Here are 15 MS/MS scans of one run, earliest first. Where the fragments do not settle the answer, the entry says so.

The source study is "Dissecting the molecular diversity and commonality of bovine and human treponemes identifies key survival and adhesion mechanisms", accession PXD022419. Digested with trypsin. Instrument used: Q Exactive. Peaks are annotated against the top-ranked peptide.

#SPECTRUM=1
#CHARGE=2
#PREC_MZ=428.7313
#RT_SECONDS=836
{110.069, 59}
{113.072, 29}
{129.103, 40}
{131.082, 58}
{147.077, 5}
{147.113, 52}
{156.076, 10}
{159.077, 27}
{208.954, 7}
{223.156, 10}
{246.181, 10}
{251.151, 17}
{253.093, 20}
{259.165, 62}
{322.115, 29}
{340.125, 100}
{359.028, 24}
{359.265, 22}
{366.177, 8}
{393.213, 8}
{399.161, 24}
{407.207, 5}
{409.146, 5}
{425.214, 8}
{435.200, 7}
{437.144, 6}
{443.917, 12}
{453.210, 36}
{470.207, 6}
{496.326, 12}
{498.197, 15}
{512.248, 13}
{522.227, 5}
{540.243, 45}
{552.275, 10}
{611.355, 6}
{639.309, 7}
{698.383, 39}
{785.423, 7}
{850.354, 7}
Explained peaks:
  147.11 y1
  246.18 y2
  359.27 y3
  496.33 y4
  611.36 y5
  698.38 y6
  785.42 y7
  393.21 y7++
  159.08 b2
  498.20 b5
  129.10 y1-H2O
  131.08 a2
  322.12 SDH-H2O internal
  340.13 SDH internal
  366.18 DHI internal
  453.21 SDHI internal
  110.07 immonium H
Possible sequences: {"ASSDHIVK": "75%", "ASSDHLVK": "25%"}
Leucine and isoleucine cannot be told apart here.

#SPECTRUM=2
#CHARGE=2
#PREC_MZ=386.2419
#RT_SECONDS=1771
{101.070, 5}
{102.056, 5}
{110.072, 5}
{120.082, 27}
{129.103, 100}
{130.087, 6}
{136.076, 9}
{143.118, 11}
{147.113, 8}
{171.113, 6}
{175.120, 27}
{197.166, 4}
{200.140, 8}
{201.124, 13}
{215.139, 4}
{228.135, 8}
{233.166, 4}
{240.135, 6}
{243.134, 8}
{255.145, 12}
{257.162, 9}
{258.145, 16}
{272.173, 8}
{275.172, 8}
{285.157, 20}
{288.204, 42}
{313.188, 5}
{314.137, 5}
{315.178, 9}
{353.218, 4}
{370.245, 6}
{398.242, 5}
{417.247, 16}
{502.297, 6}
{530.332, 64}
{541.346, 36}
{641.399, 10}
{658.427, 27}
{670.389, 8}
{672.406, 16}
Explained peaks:
  147.11 y1
  275.17 y2
  502.30 y4
  672.41 y6
  130.09 y1-NH3
  257.16 y2-H2O
  258.15 y2-NH3
  370.25 y3-H2O
  129.10 a2
  285.16 GLN internal
  398.24 GLNI internal
  101.07 immonium Q
Possible sequences: {"VGLNIQK": "99%"}
Modified residues: none
Calculated monoisotopic mass: 770.4650 Da
Mass error: +5.4 ppm
Order not fixed by the main ion series: G2-L3, N4-I5

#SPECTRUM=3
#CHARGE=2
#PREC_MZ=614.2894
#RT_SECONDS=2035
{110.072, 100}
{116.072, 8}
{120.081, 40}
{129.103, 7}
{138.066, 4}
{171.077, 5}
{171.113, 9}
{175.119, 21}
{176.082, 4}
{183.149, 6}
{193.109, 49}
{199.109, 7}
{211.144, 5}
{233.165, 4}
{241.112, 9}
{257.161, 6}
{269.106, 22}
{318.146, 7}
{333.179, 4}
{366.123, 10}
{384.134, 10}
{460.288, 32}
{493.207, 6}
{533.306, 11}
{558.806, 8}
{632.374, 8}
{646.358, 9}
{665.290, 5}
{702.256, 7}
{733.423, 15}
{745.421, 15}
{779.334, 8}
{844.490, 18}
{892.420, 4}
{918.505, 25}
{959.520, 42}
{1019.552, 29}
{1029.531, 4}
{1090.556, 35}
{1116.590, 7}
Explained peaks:
  333.18 y3
  493.21 y4
  665.29 y6
  779.33 y7
  892.42 y8
  129.10 y1-H2O
  171.08 b2-H2O
  318.15 b3-H2O
  120.08 immonium F
Possible sequences: {"STFLNTAC(+57.02)GEK": "90%"}
Modified residues: carbamidomethylation on C8
Calculated monoisotopic mass: 1226.5601 Da
Mass error: +3.3 ppm
Order not fixed by the main ion series: S1-F3, T6-A7, G9-K11
Probably mixed in: HMDVVADSVVR, charge 2, m/z 614.31; its peaks: y1 175.12, b2 269.11, b3 384.13, y4 460.29, y7 745.42, y8 844.49, y9 959.52, y10 1090.56

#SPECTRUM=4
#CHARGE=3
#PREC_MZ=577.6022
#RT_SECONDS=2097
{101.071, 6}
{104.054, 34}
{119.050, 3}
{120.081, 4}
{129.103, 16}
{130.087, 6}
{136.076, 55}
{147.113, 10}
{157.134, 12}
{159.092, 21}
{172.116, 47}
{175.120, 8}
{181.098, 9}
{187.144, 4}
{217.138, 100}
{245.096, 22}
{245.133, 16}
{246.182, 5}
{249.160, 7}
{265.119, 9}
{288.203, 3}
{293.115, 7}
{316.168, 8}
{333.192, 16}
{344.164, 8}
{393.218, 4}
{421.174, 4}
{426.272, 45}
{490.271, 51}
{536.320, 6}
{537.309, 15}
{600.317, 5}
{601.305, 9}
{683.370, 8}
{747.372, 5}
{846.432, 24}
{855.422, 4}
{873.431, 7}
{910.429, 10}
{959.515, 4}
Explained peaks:
  175.12 y1
  288.20 y2
  873.43 y7
  855.42 y7-H2O
  157.13 a2
Possible sequences: {"ALNDTNDNPTEEEIR": "60%", "another sequence or form": "40%"}
Probably mixed in: MLYEQPM(+15.99)VK, charge 2, m/z 577.79; its peaks: y1 147.11, b2 245.13, y2 246.18, y3 393.22, y4 490.27, y6 747.37, y7 910.43

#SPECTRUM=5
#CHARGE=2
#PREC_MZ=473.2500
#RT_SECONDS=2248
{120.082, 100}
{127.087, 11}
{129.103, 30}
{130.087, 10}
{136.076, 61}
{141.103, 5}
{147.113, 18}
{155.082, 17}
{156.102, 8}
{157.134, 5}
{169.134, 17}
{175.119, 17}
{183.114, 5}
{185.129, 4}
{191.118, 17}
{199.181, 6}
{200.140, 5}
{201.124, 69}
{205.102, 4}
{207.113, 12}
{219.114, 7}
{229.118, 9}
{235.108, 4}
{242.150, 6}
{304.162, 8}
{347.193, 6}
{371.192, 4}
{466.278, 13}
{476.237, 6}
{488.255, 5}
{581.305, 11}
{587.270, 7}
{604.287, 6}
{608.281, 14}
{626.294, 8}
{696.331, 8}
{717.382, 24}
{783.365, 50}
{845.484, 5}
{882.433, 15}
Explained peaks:
  147.11 y1
  347.19 y3
  476.24 y4
  717.38 y6
  229.12 b2
  129.10 y1-H2O
  130.09 y1-NH3
  587.27 y5-NH3
  201.12 a2
  371.19 LQE internal
Possible sequences: {"DILQEAEK": "99%"}
Modified residues: none
Calculated monoisotopic mass: 944.4815 Da
Mass error: +4.2 ppm
Order not fixed by the main ion series: D1-I2, L3-Q4, A6-E7
Probably mixed in: FAYGPVSDDYKR, charge 3, m/z 473.23; its peaks: y1 175.12, b2 219.11, y3 466.28, y4 581.31, y5 696.33, y6 783.37, y7 882.43

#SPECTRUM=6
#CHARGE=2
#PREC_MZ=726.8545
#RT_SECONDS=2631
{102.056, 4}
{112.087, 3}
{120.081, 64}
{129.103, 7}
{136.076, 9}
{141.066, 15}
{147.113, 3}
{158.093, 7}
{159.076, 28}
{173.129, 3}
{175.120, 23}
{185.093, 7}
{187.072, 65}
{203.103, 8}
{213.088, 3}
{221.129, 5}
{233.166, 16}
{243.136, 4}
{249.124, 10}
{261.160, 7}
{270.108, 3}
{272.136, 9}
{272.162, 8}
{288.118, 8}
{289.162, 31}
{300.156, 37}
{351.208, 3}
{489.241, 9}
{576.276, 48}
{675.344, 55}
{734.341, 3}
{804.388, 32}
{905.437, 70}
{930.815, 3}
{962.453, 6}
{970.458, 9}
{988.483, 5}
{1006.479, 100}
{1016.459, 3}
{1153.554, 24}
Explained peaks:
  175.12 y1
  289.16 y2
  489.24 y4
  576.28 y5
  675.34 y6
  804.39 y7
  905.44 y8
  1006.48 y9
  1153.55 y10
  187.07 b2
  300.16 b3
  158.09 y1-NH3
  272.14 y2-NH3
  159.08 a2
  272.16 a3
  185.09 TT-H2O internal
  203.10 TT internal
  221.13 FT-CO internal
  233.17 LF-CO internal
  243.14 EL internal
  249.12 FT internal
  261.16 LF internal
  270.11 SAE-H2O internal
  288.12 SAE internal
  102.06 immonium E
  112.09 immonium R-NH3
  120.08 immonium F
Possible sequences: {"GELFTTEVSAENR": "99%"}
Modified residues: none
Calculated monoisotopic mass: 1451.6892 Da
Mass error: +3.6 ppm
Order not fixed by the main ion series: G1-E2, A10-E11

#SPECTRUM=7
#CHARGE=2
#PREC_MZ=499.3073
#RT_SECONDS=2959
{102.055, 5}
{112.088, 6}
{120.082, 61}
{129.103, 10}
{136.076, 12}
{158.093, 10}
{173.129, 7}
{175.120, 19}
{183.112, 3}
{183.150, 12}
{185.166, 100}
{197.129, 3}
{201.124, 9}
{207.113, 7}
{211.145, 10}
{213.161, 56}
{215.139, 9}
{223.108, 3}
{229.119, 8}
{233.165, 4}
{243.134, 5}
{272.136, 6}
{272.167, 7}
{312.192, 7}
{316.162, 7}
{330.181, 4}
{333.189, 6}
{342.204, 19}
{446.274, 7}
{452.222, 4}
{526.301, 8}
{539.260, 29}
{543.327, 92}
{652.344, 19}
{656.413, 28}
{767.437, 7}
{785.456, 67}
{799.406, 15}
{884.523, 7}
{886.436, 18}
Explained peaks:
  175.12 y1
  333.19 y3
  446.27 y4
  543.33 y5
  272.17 y5++
  656.41 y6
  785.46 y7
  884.52 y8
  213.16 b2
  342.20 b3
  158.09 y1-NH3
  316.16 y3-NH3
  526.30 y5-NH3
  767.44 y7-H2O
  185.17 a2
  183.15 LP-CO internal
  197.13 LT-H2O internal
  201.12 VE-CO internal
  211.15 LP internal
  215.14 LT internal
  229.12 VE internal
  243.13 EL internal
  312.19 PLT internal
  102.06 immonium E
  112.09 immonium R-NH3
Possible sequences: {"LVELPLTGR": "99%"}
Modified residues: none
Calculated monoisotopic mass: 996.5968 Da
Mass error: +3.3 ppm
Order not fixed by the main ion series: T7-G8

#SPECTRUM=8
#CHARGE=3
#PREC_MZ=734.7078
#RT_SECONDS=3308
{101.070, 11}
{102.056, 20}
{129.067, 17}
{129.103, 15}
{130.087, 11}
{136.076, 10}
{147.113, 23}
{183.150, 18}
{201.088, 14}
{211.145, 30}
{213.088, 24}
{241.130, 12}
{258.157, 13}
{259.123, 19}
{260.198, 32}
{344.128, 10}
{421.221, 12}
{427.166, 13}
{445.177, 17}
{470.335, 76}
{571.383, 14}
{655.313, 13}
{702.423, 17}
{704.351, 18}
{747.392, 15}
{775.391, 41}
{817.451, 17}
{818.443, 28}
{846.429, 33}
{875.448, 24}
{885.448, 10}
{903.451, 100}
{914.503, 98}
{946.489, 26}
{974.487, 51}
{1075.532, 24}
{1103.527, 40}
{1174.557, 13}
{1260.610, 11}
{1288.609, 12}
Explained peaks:
  147.11 y1
  260.20 y2
  470.34 y4
  571.38 y5
  702.42 y6
  817.45 y7
  914.50 y8
  258.16 b2
  421.22 b3
  704.35 b5
  775.39 b6
  846.43 b7
  903.45 b8
  974.49 b9
  1103.53 b10
  1174.56 b11
  1288.61 b12
  129.10 y1-H2O
  130.09 y1-NH3
  241.13 b2-NH3
  747.39 a6
  946.49 a9
  1075.53 a10
  1260.61 a12
  101.07 AG-CO internal
  129.07 AG internal
  183.15 PI-CO internal
  201.09 AE internal
  211.15 PI internal
  213.09 PD internal
  344.13 PDM internal
  445.18 PDMT internal
  655.31 PDMTPI internal
  102.06 immonium E
  136.08 immonium Y
Possible sequences: {"TRYPWAAGAEANPDMTPIIK": "99%"}
Modified residues: none
Calculated monoisotopic mass: 2201.0939 Da
Mass error: +3.5 ppm
Order not fixed by the main ion series: T1-R2, P4-W5, P17-I18

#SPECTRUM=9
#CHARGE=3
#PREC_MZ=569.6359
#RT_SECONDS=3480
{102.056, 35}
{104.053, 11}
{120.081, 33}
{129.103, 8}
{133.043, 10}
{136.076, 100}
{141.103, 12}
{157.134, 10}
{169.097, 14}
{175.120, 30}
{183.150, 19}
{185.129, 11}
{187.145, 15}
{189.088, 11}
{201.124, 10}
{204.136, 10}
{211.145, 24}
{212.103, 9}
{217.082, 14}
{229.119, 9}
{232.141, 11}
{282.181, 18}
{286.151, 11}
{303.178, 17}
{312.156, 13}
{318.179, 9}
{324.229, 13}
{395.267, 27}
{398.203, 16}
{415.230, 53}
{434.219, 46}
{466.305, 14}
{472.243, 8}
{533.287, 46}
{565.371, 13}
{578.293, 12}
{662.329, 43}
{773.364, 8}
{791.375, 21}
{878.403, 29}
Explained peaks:
  175.12 y1
  303.18 y2
  434.22 y3
  533.29 y4
  662.33 y5
  791.38 y6
  878.40 y7
  169.10 b2
  282.18 b3
  395.27 b4
  466.31 b5
  565.37 b6
  286.15 y2-NH3
  773.36 y6-H2O
  141.10 a2
  157.13 IA-CO internal
  183.15 PI-CO internal
  185.13 IA internal
  189.09 SE-CO internal
  201.12 VT internal
  211.15 PI internal
  217.08 SE internal
  229.12 EV internal
  324.23 PII internal
  102.06 immonium E
  104.05 immonium M
  136.08 immonium Y
Possible sequences: {"APIIAVTYSEEVMQR": "99%"}
Modified residues: none
Calculated monoisotopic mass: 1705.8709 Da
Mass error: +8.8 ppm
Order not fixed by the main ion series: A1-P2, T7-Y8

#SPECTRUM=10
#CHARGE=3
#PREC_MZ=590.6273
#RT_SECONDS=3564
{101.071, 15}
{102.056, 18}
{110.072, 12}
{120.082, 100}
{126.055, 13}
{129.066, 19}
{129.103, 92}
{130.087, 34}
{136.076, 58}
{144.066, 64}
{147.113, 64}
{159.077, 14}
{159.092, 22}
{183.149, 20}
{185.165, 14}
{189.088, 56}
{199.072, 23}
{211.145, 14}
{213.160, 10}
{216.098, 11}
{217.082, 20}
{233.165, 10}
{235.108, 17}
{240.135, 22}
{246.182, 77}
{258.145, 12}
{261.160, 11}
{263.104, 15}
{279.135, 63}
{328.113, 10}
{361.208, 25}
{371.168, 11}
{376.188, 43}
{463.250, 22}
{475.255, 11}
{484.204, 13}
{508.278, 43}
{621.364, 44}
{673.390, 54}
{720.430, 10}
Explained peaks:
  147.11 y1
  246.18 y2
  361.21 y3
  508.28 y4
  621.36 y5
  720.43 y6
  217.08 b2
  129.10 y1-H2O
  130.09 y1-NH3
  199.07 b2-H2O
  328.11 b3-H2O
  189.09 a2
  185.17 VL-CO internal
  213.16 VL internal
  233.17 LF-CO internal
  235.11 DF-CO internal
  240.14 EK-H2O internal
  258.15 EK internal
  261.16 LF internal
  263.10 DF internal
  376.19 LFD internal
  475.26 VLFD internal
  101.07 immonium Q
  102.06 immonium E
  120.08 immonium F
Possible sequences: {"DTEEKDFGQVLFDVK": "99%"}
Modified residues: none
Calculated monoisotopic mass: 1768.8519 Da
Mass error: +4.6 ppm
Order not fixed by the main ion series: D1-T2, E3-Q9

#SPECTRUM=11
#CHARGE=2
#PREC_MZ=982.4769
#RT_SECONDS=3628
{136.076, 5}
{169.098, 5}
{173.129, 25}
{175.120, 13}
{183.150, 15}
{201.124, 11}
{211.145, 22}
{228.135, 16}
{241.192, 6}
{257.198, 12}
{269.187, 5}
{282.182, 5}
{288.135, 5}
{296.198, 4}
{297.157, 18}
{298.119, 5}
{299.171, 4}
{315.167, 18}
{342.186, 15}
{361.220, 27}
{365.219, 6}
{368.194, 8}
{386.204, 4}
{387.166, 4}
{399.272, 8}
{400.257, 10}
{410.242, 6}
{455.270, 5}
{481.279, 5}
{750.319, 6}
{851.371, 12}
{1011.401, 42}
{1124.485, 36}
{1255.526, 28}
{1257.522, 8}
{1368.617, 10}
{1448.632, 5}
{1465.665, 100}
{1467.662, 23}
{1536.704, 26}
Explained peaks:
  175.12 y1
  361.22 y3
  750.32 y6
  851.37 y7
  1011.40 y8
  1124.49 y9
  1255.53 y10
  1368.62 y11
  1465.67 y12
  1536.70 y13
  201.12 b2
  315.17 b4
  1448.63 y12-NH3
  297.16 b4-H2O
  410.24 b5-H2O
  481.28 b6-H2O
  173.13 a2
  169.10 AP internal
  183.15 PL-CO internal
  211.15 PL internal
  228.14 IGG internal
  282.18 IAP internal
  299.17 GGIA internal
  342.19 PLM internal
  455.27 PLMI internal
Possible sequences: {"SIGGIAPLMIC(+57.02)TNC(+57.02)DSVR": "99%"}
Modified residues: carbamidomethylation on C11 and carbamidomethylation on C14
Calculated monoisotopic mass: 1962.9325 Da
Mass error: +3.4 ppm
Order not fixed by the main ion series: S1-I2, N13-D15, S16-V17

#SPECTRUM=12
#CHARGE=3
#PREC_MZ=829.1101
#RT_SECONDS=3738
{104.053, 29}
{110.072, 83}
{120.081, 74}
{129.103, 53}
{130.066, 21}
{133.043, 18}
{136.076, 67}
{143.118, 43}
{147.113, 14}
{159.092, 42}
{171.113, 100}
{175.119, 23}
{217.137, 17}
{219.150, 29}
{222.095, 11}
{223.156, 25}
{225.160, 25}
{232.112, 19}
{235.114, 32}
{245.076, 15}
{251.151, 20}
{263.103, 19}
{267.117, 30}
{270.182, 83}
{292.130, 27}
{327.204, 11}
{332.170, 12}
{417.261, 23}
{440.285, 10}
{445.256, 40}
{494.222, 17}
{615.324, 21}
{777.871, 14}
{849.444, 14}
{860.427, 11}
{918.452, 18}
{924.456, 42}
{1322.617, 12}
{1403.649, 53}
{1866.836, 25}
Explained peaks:
  147.11 y1
  615.32 y5
  860.43 y8
  1403.65 y12
  924.46 y16++
  171.11 b2
  270.18 b3
  129.10 y1-H2O
  143.12 a2
  223.16 HI-CO internal
  251.15 HI internal
  327.20 AVVG internal
  332.17 PPH internal
  445.26 PPHI internal
  104.05 immonium M
  110.07 immonium H
  120.08 immonium F
  159.09 immonium W
Possible sequences: {"VAVVGLVPPHIPMWEASSPSHFK": "90%"}
Modified residues: none
Calculated monoisotopic mass: 2484.2988 Da
Mass error: +3.9 ppm
Order not fixed by the main ion series: V1-A2, V4-V7, P8-I11, P12-E15, A16-S18, P19-F22

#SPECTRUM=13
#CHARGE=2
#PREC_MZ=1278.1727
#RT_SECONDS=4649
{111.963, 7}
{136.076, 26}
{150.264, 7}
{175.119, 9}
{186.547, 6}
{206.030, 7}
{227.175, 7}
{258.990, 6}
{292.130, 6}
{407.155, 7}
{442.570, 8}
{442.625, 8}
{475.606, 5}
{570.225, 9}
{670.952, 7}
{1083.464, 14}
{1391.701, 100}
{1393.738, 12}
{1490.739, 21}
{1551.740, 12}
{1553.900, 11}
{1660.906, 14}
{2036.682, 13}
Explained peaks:
  175.12 y1
  1391.70 y14
  1660.91 y17
  227.18 b2
  292.13 YQ internal
  407.16 DYQ internal
  136.08 immonium Y
Possible sequences: {"LIYDYQVAVVPGNVFGAGAEGFIR": "60%", "another sequence or form": "40%"}

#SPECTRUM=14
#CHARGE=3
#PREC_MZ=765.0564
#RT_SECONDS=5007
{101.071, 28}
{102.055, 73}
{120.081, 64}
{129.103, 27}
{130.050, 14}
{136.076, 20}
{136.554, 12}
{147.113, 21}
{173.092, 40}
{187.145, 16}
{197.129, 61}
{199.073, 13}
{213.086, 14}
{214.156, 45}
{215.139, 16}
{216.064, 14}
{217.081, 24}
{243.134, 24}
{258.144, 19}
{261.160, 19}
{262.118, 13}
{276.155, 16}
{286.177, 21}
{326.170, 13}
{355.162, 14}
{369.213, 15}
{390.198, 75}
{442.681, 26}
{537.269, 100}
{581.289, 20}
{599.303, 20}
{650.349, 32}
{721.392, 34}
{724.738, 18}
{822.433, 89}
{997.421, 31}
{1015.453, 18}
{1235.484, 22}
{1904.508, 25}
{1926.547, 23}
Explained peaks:
  147.11 y1
  276.16 y2
  390.20 y3
  537.27 y4
  650.35 y5
  721.39 y6
  822.43 y7
  599.30 b5
  1015.45 b9
  129.10 y1-H2O
  258.14 y2-H2O
  581.29 b5-H2O
  101.07 a1
  214.16 a2
  173.09 TA internal
  187.15 TI-CO internal
  197.13 TI-H2O internal
  199.07 SE-H2O internal
  215.14 TI internal
  217.08 SE internal
  243.13 LE internal
  261.16 LF internal
  262.12 FN internal
  286.18 ITA internal
  102.06 immonium E
  120.08 immonium F
Possible sequences: {"QIDLEEASELETITALFNEK": "90%"}
Modified residues: none
Calculated monoisotopic mass: 2292.1373 Da
Mass error: +4.4 ppm
Order not fixed by the main ion series: Q1-E5, E6-E9, L10-I13

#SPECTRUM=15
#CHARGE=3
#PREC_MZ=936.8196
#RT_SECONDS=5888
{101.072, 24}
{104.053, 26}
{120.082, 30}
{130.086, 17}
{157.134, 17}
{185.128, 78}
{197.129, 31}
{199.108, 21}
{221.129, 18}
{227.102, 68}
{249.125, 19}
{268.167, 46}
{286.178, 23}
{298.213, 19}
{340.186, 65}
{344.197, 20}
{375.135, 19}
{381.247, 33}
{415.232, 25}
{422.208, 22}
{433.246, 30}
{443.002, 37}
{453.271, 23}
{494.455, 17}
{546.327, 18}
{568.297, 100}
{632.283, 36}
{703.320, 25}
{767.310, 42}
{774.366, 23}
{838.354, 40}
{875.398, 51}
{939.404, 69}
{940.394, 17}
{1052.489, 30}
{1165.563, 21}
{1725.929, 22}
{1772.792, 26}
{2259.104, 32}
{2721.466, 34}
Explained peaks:
  422.21 y3
  767.31 y6
  838.35 y7
  939.40 y8
  1052.49 y9
  1165.56 y10
  185.13 b2
  298.21 b3
  546.33 b5
  130.09 y1-NH3
  632.28 y5-CH4SO
  703.32 y6-CH4SO
  875.40 y8-CH4SO
  381.25 b4-H2O
  157.13 a2
  268.17 AIT-H2O internal
  286.18 AIT internal
  340.19 PEI internal
  375.14 DMQ internal
  433.25 AITF internal
  453.27 PEIL internal
  568.30 PEILD internal
  101.07 immonium Q
  104.05 immonium M
  120.08 immonium F
Possible sequences: {"LAITFPEILDMQVTAIITAAC(+57.02)NM(+15.99)QK": "90%"}
Modified residues: carbamidomethylation on C21 and oxidation on M23
Calculated monoisotopic mass: 2807.4271 Da
Mass error: +3.5 ppm
Order not fixed by the main ion series: L1-A2, T4-F5, P6-A15, A20-N22, M23-K25